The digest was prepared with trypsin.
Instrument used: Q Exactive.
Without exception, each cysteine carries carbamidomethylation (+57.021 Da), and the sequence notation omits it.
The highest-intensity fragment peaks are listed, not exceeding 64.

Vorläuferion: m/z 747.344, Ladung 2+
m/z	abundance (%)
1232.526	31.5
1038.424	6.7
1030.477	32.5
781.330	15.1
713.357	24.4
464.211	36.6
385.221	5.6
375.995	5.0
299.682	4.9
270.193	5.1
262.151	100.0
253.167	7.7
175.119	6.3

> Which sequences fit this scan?
LRDAAADTTN[+0.9840]SDSR - firm, 99%

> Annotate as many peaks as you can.
175.119 y(1)+, 253.167 b(2)-NH3+, 262.151 y(2)+, 270.193 b(2)+, 385.221 b(3)+, 464.211 y(4)+, 713.357 b(7)+, 781.330 y(7)+, 1030.477 b(10)+, 1038.424 y(10)+, 1232.526 b(12)+

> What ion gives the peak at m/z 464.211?
The annotation at m/z 464.211 is y(4)+, which stands for the last 4 residues (SDSR), charge 1+.

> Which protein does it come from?
Porin (MXAN_3553, Q1D6H7), residues 197 to 210.

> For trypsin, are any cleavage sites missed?
1: after R2.

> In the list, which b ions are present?
b2, b3, b7, b10 and b12.